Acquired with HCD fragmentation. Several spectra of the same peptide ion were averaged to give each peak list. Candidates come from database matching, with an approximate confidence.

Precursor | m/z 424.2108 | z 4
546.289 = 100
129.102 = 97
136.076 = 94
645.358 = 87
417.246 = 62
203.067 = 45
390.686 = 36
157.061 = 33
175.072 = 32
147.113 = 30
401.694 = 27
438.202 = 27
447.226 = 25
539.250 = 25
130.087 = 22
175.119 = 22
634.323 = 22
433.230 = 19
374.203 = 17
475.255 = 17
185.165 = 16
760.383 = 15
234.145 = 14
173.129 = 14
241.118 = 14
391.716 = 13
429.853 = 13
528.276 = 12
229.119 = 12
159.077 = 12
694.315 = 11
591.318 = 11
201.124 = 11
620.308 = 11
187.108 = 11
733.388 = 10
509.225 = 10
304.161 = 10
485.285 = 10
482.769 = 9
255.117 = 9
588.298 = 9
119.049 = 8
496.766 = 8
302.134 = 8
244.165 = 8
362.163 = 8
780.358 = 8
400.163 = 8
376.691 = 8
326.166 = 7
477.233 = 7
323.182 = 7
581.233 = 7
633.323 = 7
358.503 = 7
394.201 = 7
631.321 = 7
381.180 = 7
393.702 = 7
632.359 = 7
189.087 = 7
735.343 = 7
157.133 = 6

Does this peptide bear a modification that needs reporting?
Yes. Modification entry: oxidation on M14.

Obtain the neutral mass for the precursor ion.
1692.814 Da. Working: subtract the proton mass 1.00728 from the m/z, then multiply by 4.

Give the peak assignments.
{"147.113": "y1", "234.145": "y2", "381.180": "y3", "438.202": "y4", "539.250": "y5", "394.201": "y10^3+", "229.119": "b5^2+", "326.166": "b7^2+", "780.358": "b8", "390.686": "b8^2+", "447.226": "b9^2+", "496.766": "b10^2+", "129.102": "y1-18", "130.087": "y1-17", "374.203": "y4-64", "475.255": "y5-64", "633.323": "b7-18", "620.308": "b12-17^2+", "136.076": "Y immonium"}

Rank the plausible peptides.
AKDAAGHELVYTGM[Oxidation]SK
Chance of being right: 99%